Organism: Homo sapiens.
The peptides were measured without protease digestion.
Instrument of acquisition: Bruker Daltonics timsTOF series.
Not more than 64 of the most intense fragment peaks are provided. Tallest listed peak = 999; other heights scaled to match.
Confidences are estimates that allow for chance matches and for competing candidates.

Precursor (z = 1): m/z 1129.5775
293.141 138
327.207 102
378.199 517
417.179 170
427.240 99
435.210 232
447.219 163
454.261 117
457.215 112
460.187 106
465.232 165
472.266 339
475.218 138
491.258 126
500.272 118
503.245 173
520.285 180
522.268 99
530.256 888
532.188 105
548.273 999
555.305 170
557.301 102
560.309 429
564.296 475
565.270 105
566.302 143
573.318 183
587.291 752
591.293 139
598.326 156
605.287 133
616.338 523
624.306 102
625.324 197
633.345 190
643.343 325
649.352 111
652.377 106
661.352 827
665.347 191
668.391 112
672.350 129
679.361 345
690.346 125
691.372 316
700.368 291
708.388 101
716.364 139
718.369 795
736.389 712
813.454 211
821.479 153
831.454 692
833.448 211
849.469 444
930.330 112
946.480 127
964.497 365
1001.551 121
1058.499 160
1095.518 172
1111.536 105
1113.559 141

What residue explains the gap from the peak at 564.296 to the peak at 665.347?
The interval measures 101.051 and matches threonine (T), residue mass 101.048.

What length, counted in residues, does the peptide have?
The peptide has 10 residues.

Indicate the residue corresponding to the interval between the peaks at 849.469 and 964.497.
Subtraction gives 115.028, which matches the residue mass of aspartate (D) (115.027).

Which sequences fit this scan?
TYISTIGIDF
Confidence: confident
Runners-up: -

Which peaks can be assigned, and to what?
* 378.199 = b3
* 465.232 = b4
* 548.273 = b5-H2O
* 564.296 = y5
* 661.352 = b6-H2O
* 665.347 = y6
* 679.361 = b6
* 708.388 = a7
* 718.369 = b7-H2O
* 736.389 = b7
* 821.479 = a8
* 831.454 = b8-H2O
* 849.469 = b8
* 946.480 = b9-H2O
* 964.497 = b9